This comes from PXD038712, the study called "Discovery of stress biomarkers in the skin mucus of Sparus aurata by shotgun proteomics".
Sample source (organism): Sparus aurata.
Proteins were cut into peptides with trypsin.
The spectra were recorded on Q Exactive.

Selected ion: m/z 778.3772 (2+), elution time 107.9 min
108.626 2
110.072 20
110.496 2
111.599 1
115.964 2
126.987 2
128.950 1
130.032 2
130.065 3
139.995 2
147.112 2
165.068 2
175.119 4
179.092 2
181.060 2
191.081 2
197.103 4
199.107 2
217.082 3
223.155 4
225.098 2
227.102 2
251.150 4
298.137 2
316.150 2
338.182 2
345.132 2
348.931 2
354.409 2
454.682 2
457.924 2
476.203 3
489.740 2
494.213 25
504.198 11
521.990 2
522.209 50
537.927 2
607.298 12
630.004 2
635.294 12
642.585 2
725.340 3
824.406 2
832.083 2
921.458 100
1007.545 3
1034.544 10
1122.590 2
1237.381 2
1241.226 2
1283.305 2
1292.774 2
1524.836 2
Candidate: [Gln->pyro-Glu]-QWSHLPVC[Carbamidomethyl]TAAFR
Confidence: 0.90
Modified residues: cyclisation to pyroglutamate on the N-terminus and carbamidomethylation on C8 | Precursor error: -0.2 ppm | Bonds covered: 5 of 12 | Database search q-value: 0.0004 | From protein: Hemopexin (hpxb, A0A671UCQ0) | Measured neutral mass: 1554.740 Da | Order not fixed by the main ion series: Q1-H4, C8-F12
Fragment ions: 110.072 -> immonium H | 175.119 -> y1 | 197.103 -> SH-CO internal | 223.155 -> HL-CO internal | 225.098 -> SH internal | 251.150 -> HL internal | 338.182 -> SHL internal | 494.213 -> a4 | 504.198 -> b4-H2O | 522.209 -> b4 | 607.298 -> a5 | 635.294 -> b5 | 725.340 -> y6 | 824.406 -> y7 | 921.458 -> y8 | 1034.544 -> y9